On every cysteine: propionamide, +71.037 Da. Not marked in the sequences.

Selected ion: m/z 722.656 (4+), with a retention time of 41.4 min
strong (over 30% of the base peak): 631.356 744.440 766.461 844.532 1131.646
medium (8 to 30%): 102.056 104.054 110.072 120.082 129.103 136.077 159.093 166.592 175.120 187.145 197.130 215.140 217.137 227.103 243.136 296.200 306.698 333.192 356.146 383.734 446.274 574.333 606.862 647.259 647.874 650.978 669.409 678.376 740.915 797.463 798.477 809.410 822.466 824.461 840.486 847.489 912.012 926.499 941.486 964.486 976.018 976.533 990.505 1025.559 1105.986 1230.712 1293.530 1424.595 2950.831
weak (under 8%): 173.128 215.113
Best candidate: ELGKELGLPEEVLWRQPFPGPGLAVR
Chance of being right: 90%
PTMs: none | Calculated monoisotopic mass: 2886.5756 Da | Intensity explained: 31% | Backbone bonds with an ion: 9 of 25 | From protein: GMP synthase [glutamine-hydrolyzing] (guaA, A0A1M6IVY8) | Order not shown by the fragments: E1-L2, G3-L8, P9-V12, R15-F18, P21-V25
Fragment matches:
* 766.46 = y8
* 797.46 = y14++
* 740.92 = y13++
* 215.14 = a2
* 840.49 = b8
* 669.41 = y7
* 383.73 = y8++
* 120.08 = imm. F
* 306.70 = y6++
* 356.15 = PEE internal
* 822.47 = b8-H2O
* 647.87 = y12++
* 175.12 = y1
* 159.09 = imm. W
* 102.06 = a1
* 243.14 = b2

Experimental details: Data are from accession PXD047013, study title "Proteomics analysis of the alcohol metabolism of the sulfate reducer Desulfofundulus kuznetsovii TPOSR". The sample was sourced from Desulfofundulus sp. TPOSR. Experimental condition: strain: TPOSR (DSM 110707); genome: GCF_011393055.1; material: cells; treatment: lactate (20 mM) as electron donor; time: mid-exponential phase. Proteins were cut into peptides with trypsin. MS instrument: Orbitrap Exploris 480 | fragmentation: HCD.